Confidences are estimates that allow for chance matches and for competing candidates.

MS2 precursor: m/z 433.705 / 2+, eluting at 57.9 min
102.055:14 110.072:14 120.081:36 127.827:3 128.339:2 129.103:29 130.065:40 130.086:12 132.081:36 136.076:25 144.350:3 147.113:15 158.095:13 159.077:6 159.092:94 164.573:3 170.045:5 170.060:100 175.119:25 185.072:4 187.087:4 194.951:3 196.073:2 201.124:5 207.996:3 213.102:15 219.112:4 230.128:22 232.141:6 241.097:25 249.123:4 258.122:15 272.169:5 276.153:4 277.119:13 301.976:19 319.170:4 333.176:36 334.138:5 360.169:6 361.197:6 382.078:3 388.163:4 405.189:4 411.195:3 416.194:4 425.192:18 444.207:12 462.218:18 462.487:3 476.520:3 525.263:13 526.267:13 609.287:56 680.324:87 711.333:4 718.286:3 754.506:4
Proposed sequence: WAFEGEK (99%)
Modifications: none; Theoretical neutral mass: 865.3970 Da; Share of listed intensity explained: 53%; Backbone bonds with an ion: 6 of 6; Measured neutral mass: 865.395 Da; Order not shown by the fragments: none
Fragment ions:
  147.113 y1
  276.153 y2
  333.176 y3
  462.218 y4
  609.287 y5
  680.324 y6
  258.122 b2
  405.189 b3
  129.103 y1-H2O
  130.086 y1-NH3
  444.207 y4-H2O
  230.128 a2
  425.192 precursor-NH3^2
  219.112 int AF
  249.123 int FE-CO
  277.119 int FE
  334.138 int FEG
  102.055 imm(E)
  120.081 imm(F)
  159.092 imm(W)

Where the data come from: Sample organism: Arabidopsis thaliana. Recorded for this sample: strain: Columbia-0; genotype: wild type. Enzyme: trypsin. Fragment spectra were generated by HCD and measured on Q Exactive HF.